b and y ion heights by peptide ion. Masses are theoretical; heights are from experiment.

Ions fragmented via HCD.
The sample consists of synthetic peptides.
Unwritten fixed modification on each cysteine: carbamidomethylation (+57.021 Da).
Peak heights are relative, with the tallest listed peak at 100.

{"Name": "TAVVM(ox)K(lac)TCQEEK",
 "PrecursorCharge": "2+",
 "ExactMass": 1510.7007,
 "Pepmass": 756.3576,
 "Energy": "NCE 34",
 "mz": [147.113,173.092,272.160,276.155,371.229,405.198,533.257],
 "intensity": [16,100,69,8,14,10,9],
 "annotation": ["y1","b2","b3","y2","b4","y3","y4"]}

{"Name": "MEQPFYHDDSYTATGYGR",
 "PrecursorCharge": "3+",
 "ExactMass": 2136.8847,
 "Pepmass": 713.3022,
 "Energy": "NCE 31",
 "mz": [175.119,232.140,261.090,277.140,389.149,395.204,444.714,452.225,553.273,624.310,671.787,725.358,753.318,793.317,875.379,888.421,939.408,975.453,1090.480,1163.446,1205.507,1342.566,1505.629,1652.698],
 "intensity": [42,11,65,7,18,7,1,40,78,59,52,50,17,1,100,21,8,12,10,3,25,22,5,1],
 "annotation": ["y1","y2","b2","y5++","b3","y3","y8++","y4","y5","y6","y12++","y7","y13++","b13++","y15++","y8","y16++","y9","y10","b9","y11","y12","y13","y14"]}

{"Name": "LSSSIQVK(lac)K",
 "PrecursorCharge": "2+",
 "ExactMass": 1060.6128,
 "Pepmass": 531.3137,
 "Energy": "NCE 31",
 "mz": [147.113,201.123,288.155,344.224,347.229,431.256,446.297,474.772,574.356,616.330,687.440,715.398,774.472,861.504,948.536],
 "intensity": [61,60,12,9,68,11,48,7,49,9,20,10,50,83,100],
 "annotation": ["y1","b2","b3","y5++","y2","y7++","y3","y8++","y4","b6","y5","b7","y6","y7","y8"]}

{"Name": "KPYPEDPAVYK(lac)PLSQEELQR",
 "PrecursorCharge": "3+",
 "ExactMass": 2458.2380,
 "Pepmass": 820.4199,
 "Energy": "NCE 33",
 "mz": [175.119,389.218,414.200,416.262,545.304,550.291,674.347,730.341,802.405,889.437,898.430,997.499,1002.521,1099.574,1160.562,1299.690,1360.678,1462.754],
 "intensity": [26,5,3,7,6,8,6,15,7,24,7,18,7,100,13,6,10,4],
 "annotation": ["y1","b3","b7++","y3","y4","y9++","y5","b6","y6","y7","b8","b9","y8","y9","b10","y10","b11","y11"]}

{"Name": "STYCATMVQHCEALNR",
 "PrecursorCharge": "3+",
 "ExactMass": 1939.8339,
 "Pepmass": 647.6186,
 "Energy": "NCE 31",
 "mz": [175.119,189.087,289.162,352.150,450.211,473.283,512.181,514.241,563.775,583.218,590.250,602.326,629.295,670.265,679.819,715.337,762.356,795.353,815.306,876.884,899.415,927.408,1027.474,1042.433,1126.542,1257.583,1358.630,1429.667],
 "intensity": [45,54,12,12,28,14,9,4,18,1,4,27,61,8,52,100,48,72,2,26,77,2,37,1,18,1,2,4],
 "annotation": ["y1","b2","y2","b3","y7++","y4","b4","y8++","y9++","b5","b10++","y5","y10++","b11++","y11++","y12++","y6","y13++","b7","y14++","y7","y15++","y8","b9","y9","y10","y11","y12"]}

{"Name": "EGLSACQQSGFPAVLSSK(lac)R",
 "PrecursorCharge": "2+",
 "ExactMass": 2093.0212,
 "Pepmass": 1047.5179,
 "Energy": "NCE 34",
 "mz": [175.119,187.071,462.267,549.299,662.383,761.452,929.541,1076.610,1133.631,1220.663,1348.722,1476.781],
 "intensity": [28,8,8,27,24,16,100,16,31,57,25,15],
 "annotation": ["y1","b2","y3","y4","y5","y6","y8","y9","y10","y11","y12","y13"]}

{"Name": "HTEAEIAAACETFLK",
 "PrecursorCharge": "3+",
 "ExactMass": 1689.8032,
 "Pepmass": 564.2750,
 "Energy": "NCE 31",
 "mz": [147.113,204.136,239.114,260.197,284.622,341.164,368.156,376.682,399.197,407.265,412.201,434.715,439.194,447.719,470.234,508.313,568.236,592.256,637.356,662.334,681.320,752.357,797.386,823.394,868.423,894.432,939.460,1010.498,1123.582,1183.505,1284.552,1431.621],
 "intensity": [46,1,19,22,5,18,9,21,21,17,11,9,18,9,6,22,100,7,14,3,75,52,53,16,66,12,48,16,1,1,1,1],
 "annotation": ["y1","y3++","b2","y2","b5++","b6++","b3","b7++","y6++","y3","b8++","y7++","b4","b9++","y8++","y4","b5","b11++","y5","y12++","b6","b7","y6","b8","y7","b9","y8","y9","y10","b11","b12","b13"]}

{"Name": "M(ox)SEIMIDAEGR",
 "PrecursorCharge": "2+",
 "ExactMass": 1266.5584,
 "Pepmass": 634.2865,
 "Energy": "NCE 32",
 "mz": [175.119,232.140,235.075,361.183,364.117,396.189,432.220,517.253,547.247,660.331,791.372,904.456,1120.530],
 "intensity": [100,37,79,6,33,29,26,10,51,56,67,37,17],
 "annotation": ["y1","y2","b2","y3","b3","y7++","y4","y9++","y5","y6","y7","y8","y10"]}

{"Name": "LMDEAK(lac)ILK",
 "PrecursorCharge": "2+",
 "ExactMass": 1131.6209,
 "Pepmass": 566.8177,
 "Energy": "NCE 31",
 "mz": [147.113,245.132,260.197,360.159,373.281,493.765,510.276,560.238,573.397,644.434,760.355,773.477,873.439,888.504,986.523,1019.544],
 "intensity": [19,35,13,5,16,4,5,1,7,19,3,11,3,100,1,30],
 "annotation": ["y1","b2","y2","b3","y3","b8++","y8++","b5","y4","y5","b6","y6","b7","y7","b8","y8"]}

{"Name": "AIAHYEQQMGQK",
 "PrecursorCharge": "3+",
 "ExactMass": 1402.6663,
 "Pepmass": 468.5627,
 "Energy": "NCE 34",
 "mz": [147.113,185.128,256.166,275.171,332.193,343.169,393.224,407.198,463.233,556.288,574.761,591.292,610.280,685.330,813.389,848.393,941.448,1011.456],
 "intensity": [90,39,6,33,99,6,27,14,100,25,40,26,16,46,24,29,8,87],
 "annotation": ["y1","b2","b3","y2","y3","b6++","b4","b7++","y4","b5","y9++","y5","y10++","b6","b7","y7","b8","y8"]}

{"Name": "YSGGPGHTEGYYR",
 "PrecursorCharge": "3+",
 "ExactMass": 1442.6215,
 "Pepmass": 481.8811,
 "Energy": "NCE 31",
 "mz": [175.119,251.103,328.643,338.182,379.167,462.198,463.212,491.723,501.246,540.249,558.267,568.760,597.270,640.786,687.310,788.357,925.416,943.390,982.438,1106.454],
 "intensity": [23,22,1,10,1,1,38,3,1,41,16,30,61,100,23,53,17,4,9,3],
 "annotation": ["y1","b2","b7++","y2","b8++","b5","y7++","y8++","y3","y9++","y4","y10++","y11++","y12++","y5","y6","y7","b10","y8","b11"]}

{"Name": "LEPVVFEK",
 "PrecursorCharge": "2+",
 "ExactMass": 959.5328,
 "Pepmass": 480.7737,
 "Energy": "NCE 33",
 "mz": [147.113,243.134,276.155,359.710,423.224,424.232,522.292,621.361,718.413],
 "intensity": [100,19,8,26,20,3,24,12,48],
 "annotation": ["y1","b2","y2","y6++","y3","y7++","y4","y5","y6"]}